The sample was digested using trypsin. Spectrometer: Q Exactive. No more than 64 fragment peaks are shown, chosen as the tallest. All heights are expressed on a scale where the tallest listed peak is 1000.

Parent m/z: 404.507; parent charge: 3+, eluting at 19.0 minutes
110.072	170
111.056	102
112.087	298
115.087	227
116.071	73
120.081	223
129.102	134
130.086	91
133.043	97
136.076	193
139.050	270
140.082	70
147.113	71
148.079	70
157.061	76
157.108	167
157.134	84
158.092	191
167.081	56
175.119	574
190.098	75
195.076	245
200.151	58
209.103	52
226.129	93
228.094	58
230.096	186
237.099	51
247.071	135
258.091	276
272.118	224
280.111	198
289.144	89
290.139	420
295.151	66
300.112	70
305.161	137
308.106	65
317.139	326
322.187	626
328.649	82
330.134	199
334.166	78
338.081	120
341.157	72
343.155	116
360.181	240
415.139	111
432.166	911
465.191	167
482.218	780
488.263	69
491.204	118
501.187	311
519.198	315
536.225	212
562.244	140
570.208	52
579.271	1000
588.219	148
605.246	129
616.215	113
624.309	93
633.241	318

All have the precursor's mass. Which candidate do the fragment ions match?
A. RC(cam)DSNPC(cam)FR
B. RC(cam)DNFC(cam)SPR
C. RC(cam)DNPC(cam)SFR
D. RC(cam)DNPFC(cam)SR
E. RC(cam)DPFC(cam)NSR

(A)

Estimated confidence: near certain
Labelled peaks:
175.119  y1
322.187  y2
482.218  y3
579.271  y4
290.139  y4²⁺
317.139  b2
432.166  b3
519.198  b4
633.241  b5
157.108  y1-H2O
158.092  y1-NH3
305.161  y2-NH3
465.191  y3-NH3
562.244  y4-NH3
300.112  b2-NH3
415.139  b3-NH3
501.187  b4-H2O
616.215  b5-NH3
289.144  a2
491.204  a4
605.246  a5
230.096  PC(cam)-CO internal
258.091  PC(cam) internal
280.111  C(cam)F-CO internal
308.106  C(cam)F internal
112.087  imm R-NH3
120.081  imm F
133.043  imm C(cam)